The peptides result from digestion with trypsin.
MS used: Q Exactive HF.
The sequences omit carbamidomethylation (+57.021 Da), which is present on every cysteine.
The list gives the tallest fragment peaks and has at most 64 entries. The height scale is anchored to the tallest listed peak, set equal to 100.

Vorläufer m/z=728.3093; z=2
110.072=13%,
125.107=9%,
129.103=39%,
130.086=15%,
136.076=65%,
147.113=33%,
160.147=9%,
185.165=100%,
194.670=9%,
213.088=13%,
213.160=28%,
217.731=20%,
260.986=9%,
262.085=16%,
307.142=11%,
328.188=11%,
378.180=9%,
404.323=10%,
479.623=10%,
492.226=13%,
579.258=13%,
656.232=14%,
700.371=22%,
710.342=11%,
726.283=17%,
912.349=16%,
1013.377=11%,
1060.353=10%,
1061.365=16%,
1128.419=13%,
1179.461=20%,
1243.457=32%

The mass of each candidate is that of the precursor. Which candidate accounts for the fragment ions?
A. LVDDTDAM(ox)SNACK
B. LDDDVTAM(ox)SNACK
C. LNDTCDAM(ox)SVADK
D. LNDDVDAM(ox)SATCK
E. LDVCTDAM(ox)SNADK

Option: A; peptide: LVDDTDAM(ox)SNACK.

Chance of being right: 99%
Fragment assignments:
147.113: y1
307.142: y2
378.180: y3
492.226: y4
579.258: y5
726.283: y6
912.349: y8
1128.419: y10
1243.457: y11
213.160: b2
328.188: b3
129.103: y1-H2O
130.086: y1-NH3
1179.461: y11-CH4SO
185.165: a2